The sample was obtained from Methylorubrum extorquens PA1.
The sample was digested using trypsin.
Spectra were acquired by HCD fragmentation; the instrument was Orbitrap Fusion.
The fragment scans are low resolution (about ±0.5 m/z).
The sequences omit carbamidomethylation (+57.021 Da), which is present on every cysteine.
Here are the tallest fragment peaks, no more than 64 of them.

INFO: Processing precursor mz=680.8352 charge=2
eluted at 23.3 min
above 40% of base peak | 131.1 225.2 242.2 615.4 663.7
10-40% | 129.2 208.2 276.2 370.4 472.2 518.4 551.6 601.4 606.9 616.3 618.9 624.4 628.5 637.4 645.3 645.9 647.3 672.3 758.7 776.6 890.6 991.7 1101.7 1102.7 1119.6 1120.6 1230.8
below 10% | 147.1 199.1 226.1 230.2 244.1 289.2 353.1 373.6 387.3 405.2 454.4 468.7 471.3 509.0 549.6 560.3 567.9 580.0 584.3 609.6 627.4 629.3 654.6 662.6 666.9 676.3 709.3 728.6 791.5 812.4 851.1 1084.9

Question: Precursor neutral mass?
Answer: 1359.656 Da; that is (m/z − 1.00728) times 2.

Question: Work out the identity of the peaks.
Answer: 242.2 is b2, 225.2 is b2-17, 1119.6 is y9, 991.7 is y8, 551.6 is y9-18^2, 624.4 is y10^2, 518.4 is y4, 890.6 is y7, 1101.7 is y9-18, 370.4 is b3, 1120.6 is y9 13C, 776.6 is y6, 647.3 is y5, 1230.8 is y10-17, 129.2 is y1-18, 276.2 is y2, 353.1 is b3-17, 387.3 is y3-18, 147.1 is y1, 471.3 is b4, 454.4 is b4-17, 560.3 is y9^2, 405.2 is y3

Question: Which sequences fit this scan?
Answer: LQQTNEELEEK (high, 99%)

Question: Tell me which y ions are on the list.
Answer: y1, y2, y3, y4, y5, y6, y7, y8, y9 and y10.

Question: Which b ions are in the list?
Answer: b2, b3 and b4.

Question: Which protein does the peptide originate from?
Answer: histidine kinase (KEC54_09565, A0AAX3WLS2), residues 1199 to 1209 (other genes whose proteins hold it: 1).